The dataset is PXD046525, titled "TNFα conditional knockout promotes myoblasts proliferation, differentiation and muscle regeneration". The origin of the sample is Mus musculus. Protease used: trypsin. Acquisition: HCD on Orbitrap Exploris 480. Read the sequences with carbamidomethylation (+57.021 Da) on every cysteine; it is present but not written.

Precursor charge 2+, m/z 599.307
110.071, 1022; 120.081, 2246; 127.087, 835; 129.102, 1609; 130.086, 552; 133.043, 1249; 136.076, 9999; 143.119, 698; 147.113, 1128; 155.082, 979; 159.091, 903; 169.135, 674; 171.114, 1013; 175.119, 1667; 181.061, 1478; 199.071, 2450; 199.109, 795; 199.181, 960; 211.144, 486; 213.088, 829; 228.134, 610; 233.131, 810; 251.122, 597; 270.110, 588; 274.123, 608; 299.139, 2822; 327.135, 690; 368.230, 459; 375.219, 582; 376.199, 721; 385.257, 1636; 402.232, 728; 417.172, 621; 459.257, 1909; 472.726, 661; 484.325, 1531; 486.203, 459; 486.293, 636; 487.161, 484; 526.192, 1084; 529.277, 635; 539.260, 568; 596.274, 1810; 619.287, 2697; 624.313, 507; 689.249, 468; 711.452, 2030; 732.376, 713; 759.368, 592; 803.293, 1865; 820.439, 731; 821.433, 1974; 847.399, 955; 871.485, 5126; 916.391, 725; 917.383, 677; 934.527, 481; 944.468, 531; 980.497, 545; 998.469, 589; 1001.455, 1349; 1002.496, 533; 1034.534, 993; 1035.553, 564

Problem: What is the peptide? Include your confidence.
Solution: YYCLNVPLR (confident, 99%)

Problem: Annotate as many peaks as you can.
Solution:
- y1, 175.119
- y3, 385.257
- y4, 484.325
- y6, 711.452
- y7, 871.485
- b2, 327.135
- b3, 487.161
- y3-NH3, 368.230
- a2, 299.139
- imm C(cam), 133.043
- imm Y, 136.076

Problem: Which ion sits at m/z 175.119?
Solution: Peak at m/z 175.119, assigned y1: the last residue (R), charge 1+.

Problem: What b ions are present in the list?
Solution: b2 and b3.

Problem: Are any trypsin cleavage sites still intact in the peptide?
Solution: It has none.